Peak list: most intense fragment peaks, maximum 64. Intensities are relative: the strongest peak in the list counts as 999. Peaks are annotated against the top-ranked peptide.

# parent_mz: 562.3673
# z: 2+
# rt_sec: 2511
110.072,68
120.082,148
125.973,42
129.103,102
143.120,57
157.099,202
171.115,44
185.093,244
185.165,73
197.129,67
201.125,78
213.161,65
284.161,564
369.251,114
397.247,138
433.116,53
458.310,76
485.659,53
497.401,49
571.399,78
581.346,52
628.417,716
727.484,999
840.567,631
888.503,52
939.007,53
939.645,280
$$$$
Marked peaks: 458.310 is y(4), 571.399 is y(5), 628.417 is y(6), 727.484 is y(7), 840.567 is y(8), 939.645 is y(9), 185.093 is b(2), 284.161 is b(3), 397.247 is b(4), 157.099 is a(2), 369.251 is a(4), 143.120 is internal GL-CO, 171.115 is internal GL, 185.165 is internal VI-CO, 197.129 is internal PV, 213.161 is internal VI
Plausible peptides:
1. SPVIVGLLLGR, 99%
PTMs: none | Elemental formula: C52H94N14O13 | Intensity explained: 85% | Source protein: K(+)-insensitive pyrophosphate-energized proton pump (hppA, A0A1M6C5N9) | Observed mass: 1122.720 Da | Stretches of unproven order: S1-P2, L8-R11

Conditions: Species of origin: Desulfofundulus sp. TPOSR. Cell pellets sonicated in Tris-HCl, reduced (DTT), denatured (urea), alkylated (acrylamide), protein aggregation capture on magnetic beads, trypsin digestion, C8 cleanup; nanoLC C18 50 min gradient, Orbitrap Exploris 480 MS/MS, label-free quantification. Recorded for this sample: strain: TPOSR (DSM 110707); genome: GCF_011393055.1; material: cells; treatment: lactate (20 mM) as electron donor; time: mid-exponential phase. Proteolysis: trypsin. Tandem mass spectra were obtained on Orbitrap Exploris 480 by means of HCD fragmentation.